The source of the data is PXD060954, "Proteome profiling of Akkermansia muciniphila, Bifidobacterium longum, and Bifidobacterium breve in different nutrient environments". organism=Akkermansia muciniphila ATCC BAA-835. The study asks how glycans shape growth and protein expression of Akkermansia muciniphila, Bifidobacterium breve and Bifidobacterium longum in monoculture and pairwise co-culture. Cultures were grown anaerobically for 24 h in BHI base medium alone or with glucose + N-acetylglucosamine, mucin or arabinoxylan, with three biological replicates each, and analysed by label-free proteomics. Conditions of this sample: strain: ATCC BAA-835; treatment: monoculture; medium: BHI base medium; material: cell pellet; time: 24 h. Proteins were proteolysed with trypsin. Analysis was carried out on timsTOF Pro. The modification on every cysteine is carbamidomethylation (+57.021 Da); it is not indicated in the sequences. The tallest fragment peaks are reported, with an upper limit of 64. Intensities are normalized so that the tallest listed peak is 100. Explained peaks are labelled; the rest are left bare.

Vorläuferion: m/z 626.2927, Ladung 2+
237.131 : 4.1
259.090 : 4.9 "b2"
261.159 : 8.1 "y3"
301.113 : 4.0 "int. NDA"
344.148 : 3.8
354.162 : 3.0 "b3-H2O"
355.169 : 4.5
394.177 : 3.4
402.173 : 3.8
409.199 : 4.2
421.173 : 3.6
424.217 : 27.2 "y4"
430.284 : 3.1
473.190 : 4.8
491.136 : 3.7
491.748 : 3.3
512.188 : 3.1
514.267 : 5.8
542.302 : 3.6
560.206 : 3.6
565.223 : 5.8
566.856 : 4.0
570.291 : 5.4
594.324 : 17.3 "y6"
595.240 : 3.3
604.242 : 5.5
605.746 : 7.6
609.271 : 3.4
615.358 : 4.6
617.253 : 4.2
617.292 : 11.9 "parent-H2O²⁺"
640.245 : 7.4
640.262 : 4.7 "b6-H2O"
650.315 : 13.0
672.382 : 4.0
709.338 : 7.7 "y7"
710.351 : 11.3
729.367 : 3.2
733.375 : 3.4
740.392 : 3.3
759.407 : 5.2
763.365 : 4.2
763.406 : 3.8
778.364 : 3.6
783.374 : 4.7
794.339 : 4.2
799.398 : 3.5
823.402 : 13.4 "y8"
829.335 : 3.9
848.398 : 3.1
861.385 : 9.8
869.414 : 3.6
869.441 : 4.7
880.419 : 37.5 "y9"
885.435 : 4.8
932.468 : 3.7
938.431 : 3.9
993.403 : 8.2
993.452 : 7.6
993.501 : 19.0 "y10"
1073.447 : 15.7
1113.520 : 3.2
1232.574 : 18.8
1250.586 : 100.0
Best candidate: EELGNDAVYGGK
Estimated probability: 0.99
PTMs: none
Monoisotopic mass: 1250.5779 Da
Precursor error: -5.6 ppm
Explained intensity: 30%
Cleavages seen: 7 of 11
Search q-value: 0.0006
Species: Akkermansia muciniphila
Neutral mass: 1250.571 Da
Peptide ends: one end was not made by the enzyme